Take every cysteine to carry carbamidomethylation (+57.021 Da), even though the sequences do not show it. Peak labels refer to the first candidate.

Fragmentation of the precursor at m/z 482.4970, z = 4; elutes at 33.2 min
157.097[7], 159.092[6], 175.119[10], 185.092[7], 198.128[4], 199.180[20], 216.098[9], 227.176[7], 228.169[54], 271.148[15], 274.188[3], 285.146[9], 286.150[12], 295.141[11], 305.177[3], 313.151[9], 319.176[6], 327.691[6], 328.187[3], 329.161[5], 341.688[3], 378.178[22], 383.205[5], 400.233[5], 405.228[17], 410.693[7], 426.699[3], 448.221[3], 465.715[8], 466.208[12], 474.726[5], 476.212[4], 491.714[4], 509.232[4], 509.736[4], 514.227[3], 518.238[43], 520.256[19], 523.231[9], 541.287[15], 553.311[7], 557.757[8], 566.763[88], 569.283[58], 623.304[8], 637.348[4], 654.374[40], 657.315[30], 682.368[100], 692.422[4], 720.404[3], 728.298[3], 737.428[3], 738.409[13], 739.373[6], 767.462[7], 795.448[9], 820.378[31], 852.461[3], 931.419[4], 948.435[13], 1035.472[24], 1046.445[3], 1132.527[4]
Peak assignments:
175.119 → y1
274.188 → y2
405.228 → y3
520.256 → y4
657.315 → y5
329.161 → y5++
820.378 → y6
410.693 → y6++
948.435 → y7
474.726 → y7++
1035.472 → y8
518.238 → y8++
1132.527 → y9
566.763 → y9++
378.178 → y9+++
623.304 → y10++
286.150 → b2
383.205 → b3
569.283 → b4
285.146 → b4++
682.368 → b5
341.688 → b5++
795.448 → b6
931.419 → y7-NH3
465.715 → y7-H2O++
466.208 → y7-NH3++
509.232 → y8-H2O++
557.757 → y9-H2O++
541.287 → a4
654.374 → a5
767.462 → a6
157.097 → int. PS-CO
185.092 → int. PS
199.180 → int. LL-CO
216.098 → int. SQ
227.176 → int. LL
295.141 → int. PSQ-H2O
313.151 → int. PSQ
476.212 → int. PSQY
728.298 → int. PSQYHD
159.092 → W immonium
509.736 → y8-H2O++ iso1
Putative peptide: REPWLLPSQYHDMVR
Estimated probability: 99%
Other possibilities: n/a
Mods: none
Calculated mass: 1925.9570 Da
Precursor error: +1.0 ppm
Cleavages seen: 13 of 14
Protein match: Neutral alpha-glucosidase AB (GANAB, F7C4H8)
Organism: Equus caballus
Order not shown by the fragments: R1-E2

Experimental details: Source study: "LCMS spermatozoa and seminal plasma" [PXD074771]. Organism of origin: Equus caballus. Proteolytic enzyme: trypsin. Mass spectrometer Q Exactive HF, fragmentation HCD.